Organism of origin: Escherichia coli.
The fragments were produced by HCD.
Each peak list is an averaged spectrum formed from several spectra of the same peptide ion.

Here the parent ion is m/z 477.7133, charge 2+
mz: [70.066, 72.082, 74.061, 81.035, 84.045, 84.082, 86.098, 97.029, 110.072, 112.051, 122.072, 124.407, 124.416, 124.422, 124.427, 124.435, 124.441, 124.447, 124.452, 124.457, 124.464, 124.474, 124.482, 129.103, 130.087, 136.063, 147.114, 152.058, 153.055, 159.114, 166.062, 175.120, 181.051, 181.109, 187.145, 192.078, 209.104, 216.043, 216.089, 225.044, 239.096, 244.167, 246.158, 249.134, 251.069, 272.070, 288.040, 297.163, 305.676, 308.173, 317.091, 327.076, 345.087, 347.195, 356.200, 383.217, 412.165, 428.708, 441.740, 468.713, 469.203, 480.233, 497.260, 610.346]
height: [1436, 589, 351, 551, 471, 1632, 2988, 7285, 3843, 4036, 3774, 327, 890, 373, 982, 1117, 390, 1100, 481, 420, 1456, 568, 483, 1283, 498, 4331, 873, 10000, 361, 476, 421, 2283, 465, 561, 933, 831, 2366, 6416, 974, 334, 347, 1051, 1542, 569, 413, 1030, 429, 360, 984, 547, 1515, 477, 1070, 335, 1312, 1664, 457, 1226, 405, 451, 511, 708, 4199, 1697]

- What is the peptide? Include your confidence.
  {"Y[Phospho]TINHAR": "95%", "YT[Phospho]INHAR": "5%"}
Positional isomers that this scan does not fully resolve.

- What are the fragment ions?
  {"175.12": "y1", "246.16": "y2", "383.22": "y3", "497.26": "y4", "249.13": "y4^2", "610.35": "y5", "305.68": "y5^2", "356.20": "y6^2", "345.09": "b2", "480.23": "y4-NH3", "297.16": "y5-NH3^2", "347.20": "y6-H2O^2", "327.08": "b2-H2O", "216.04": "a1", "317.09": "a2", "468.71": "prec-H2O^2", "469.20": "prec-NH3^2", "74.06": "imm. T", "86.10": "imm. L/I", "110.07": "imm. H"}